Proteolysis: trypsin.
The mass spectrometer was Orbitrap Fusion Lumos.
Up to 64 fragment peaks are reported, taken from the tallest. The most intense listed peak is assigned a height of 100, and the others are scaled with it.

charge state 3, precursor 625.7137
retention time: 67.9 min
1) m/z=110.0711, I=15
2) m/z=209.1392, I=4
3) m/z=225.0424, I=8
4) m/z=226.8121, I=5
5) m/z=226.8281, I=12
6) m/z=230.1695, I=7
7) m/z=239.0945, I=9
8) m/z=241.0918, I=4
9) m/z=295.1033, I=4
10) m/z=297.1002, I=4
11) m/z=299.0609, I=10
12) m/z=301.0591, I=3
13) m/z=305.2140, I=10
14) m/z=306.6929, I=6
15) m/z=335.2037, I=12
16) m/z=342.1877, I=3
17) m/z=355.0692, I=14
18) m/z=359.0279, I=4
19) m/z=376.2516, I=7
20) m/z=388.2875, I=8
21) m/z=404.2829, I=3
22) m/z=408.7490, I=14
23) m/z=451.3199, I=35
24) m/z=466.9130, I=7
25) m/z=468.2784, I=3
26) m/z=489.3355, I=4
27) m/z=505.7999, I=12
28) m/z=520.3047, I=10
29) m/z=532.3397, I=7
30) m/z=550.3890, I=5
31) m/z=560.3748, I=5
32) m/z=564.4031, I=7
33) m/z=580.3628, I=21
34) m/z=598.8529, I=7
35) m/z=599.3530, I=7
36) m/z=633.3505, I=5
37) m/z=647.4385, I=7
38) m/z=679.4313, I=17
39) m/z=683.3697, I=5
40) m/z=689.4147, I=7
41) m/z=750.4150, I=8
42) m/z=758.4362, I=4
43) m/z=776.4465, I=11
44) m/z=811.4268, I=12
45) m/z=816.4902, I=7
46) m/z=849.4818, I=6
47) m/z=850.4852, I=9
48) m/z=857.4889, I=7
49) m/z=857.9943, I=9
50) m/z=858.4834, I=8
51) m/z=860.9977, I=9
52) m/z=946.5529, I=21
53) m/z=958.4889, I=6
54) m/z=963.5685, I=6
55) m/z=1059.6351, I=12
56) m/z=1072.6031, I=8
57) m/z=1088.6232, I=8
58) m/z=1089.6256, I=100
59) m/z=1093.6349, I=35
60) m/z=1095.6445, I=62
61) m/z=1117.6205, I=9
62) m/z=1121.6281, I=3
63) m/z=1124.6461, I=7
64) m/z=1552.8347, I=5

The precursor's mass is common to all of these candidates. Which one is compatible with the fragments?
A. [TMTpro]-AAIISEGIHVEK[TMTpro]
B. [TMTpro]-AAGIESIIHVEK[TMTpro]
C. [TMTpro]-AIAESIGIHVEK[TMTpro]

C, which is [TMTpro]-AIAESIGIHVEK[TMTpro]. The b and y ion matches total 10 for A, 9 for B and 13 for C.

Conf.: almost certain
Fragment ions: 110.0711 (immonium H), 305.2140 (whole tag), 376.2516 (b1), 408.7490 (y4(2+)), 451.3199 (y1), 489.3355 (b2), 560.3748 (b3), 580.3628 (y2), 598.8529 (b9(2+)), 599.3530 (b9(2+) 13C), 679.4313 (y3), 689.4147 (b4), 758.4362 (b5-H2O), 776.4465 (b5), 816.4902 (y4), 946.5529 (b7), 1059.6351 (b8)